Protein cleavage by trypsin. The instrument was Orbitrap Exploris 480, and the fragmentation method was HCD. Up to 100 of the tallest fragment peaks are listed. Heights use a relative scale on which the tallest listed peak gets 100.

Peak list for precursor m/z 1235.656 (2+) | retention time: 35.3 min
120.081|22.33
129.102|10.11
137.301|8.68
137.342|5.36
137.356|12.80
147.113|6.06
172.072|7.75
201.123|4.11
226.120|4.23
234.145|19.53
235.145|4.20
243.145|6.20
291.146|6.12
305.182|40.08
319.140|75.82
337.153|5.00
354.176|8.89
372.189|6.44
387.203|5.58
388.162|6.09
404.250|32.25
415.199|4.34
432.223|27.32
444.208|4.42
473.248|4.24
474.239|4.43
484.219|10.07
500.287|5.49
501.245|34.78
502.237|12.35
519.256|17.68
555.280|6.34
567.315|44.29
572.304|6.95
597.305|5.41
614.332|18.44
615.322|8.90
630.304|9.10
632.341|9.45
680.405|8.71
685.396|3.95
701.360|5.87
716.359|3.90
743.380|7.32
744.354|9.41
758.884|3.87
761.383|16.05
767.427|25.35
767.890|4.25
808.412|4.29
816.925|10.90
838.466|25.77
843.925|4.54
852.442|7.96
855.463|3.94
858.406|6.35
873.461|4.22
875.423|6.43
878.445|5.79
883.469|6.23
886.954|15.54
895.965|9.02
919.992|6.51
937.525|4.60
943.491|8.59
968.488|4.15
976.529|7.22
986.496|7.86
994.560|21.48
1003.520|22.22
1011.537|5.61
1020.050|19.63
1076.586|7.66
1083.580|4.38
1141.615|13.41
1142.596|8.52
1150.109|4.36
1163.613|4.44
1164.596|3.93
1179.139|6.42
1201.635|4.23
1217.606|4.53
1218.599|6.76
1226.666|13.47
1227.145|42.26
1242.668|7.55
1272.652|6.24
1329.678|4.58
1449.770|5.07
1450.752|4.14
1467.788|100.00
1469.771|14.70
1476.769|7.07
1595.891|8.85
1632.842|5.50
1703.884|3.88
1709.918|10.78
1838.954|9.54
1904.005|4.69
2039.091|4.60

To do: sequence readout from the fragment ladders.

A neutral mass of 2469.297 Da follows from the precursor at m/z 1235.656 with charge 2+.

y series, read from the C-terminus, beginning at water plus a proton (19.018):
y1 147.113: +128.095 = K
y2 234.145: +87.032 = S
y3 305.182: +71.037 = A
y4 404.250: +99.068 = V
y5 567.315: +163.065 = Y
y6 680.405: +113.090 = L/I
y7 767.427: +87.022 = S
y8 838.466: +71.039 = A
y9 937.525: +99.059 = V
y10 994.560: +57.035 = G
y11 1141.615: +147.055 = F
y12 1242.668: +101.053 = T
y14 1467.788: +225.120 = a gap that fits P + Q (order open)
y15 1595.891: +128.103 = K
y16 1709.918: +114.027 = N
y17 1838.954: +129.036 = E
Beyond the last y ion, up to the whole peptide (MH+): 631.35 = an unread stretch

In the b series, reading runs from the N-terminus and begins at a proton (1.007):
b2 172.072: +171.065 = a gap that fits G + N (order open)
b3 319.140: +147.068 = F
b4 432.223: +113.083 = L/I
b5 519.256: +87.033 = S
b6 632.341: +113.085 = L/I
b7 761.383: +129.042 = E
b8 875.423: +114.040 = N
b9 1003.520: +128.097 = K
b? 1329.678: +326.158 = an unread stretch
b? 1632.842: +303.164 = a gap that fits F + R (order open)
b? 1703.884: +71.042 = A
b? 1904.005: +200.121 = a gap that fits L/I + S, or T + V (order open)

Sequence with mass gaps: <171.065>FLSLENK<225.120>TFGVASLYVASK. L = Leu or Ile.

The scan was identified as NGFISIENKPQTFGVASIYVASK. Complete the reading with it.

171.065: NG, 171.064 by calculation
225.120: PQ, 225.111 by calculation
Calculated mass 2469.290 Da; observed 2469.297 Da.

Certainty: 0.99
Matched peaks:
120.081 → Imm-F
129.102 → y1-H2O+
147.113 → y1+
172.072 → b2+
201.123 → int IS
226.120 → int PQ
234.145 → y2+
243.145 → int NK
291.146 → a3+
305.182 → y3+
319.140 → b3+
354.176 → int ENK-H2O
372.189 → int ENK
404.250 → y4+
415.199 → b4-NH3+
432.223 → b4+
444.208 → int SIEN
501.245 → b5-H2O+
502.237 → b5-NH3+
519.256 → b5+
567.315 → y5+
614.332 → b6-H2O+
615.322 → b6-NH3+
632.341 → b6+
680.405 → y6+
743.380 → b7-H2O+
744.354 → b7-NH3+
758.884 → b14-NH3++
761.383 → b7+
767.427 → y7+
808.412 → b15-NH3++
816.925 → b15++
838.466 → y8+
843.925 → b16-NH3++
852.442 → b16++
855.463 → y16++
858.406 → b8-NH3+
875.423 → b8+
886.954 → b17-H2O++
895.965 → b17++
919.992 → y17++
937.525 → y9+
943.491 → b18-H2O++
976.529 → y18++
986.496 → b9-NH3+
994.560 → y10+
1003.520 → b9+
1011.537 → y19-NH3++
1020.050 → y19++
1076.586 → y20++
1083.580 → b20++
1141.615 → y11+
1150.109 → y21++
1226.666 → precursor-H2O++
1227.145 → precursor-NH3++
1242.668 → y12+
1329.678 → b12+
1449.770 → y14-H2O+
1450.752 → y14-NH3+
1467.788 → y14+
1476.769 → b13+
1595.891 → y15+
1632.842 → b15+
1703.884 → b16+
1709.918 → y16+
1838.954 → y17+
1904.005 → b18+
2039.091 → y19+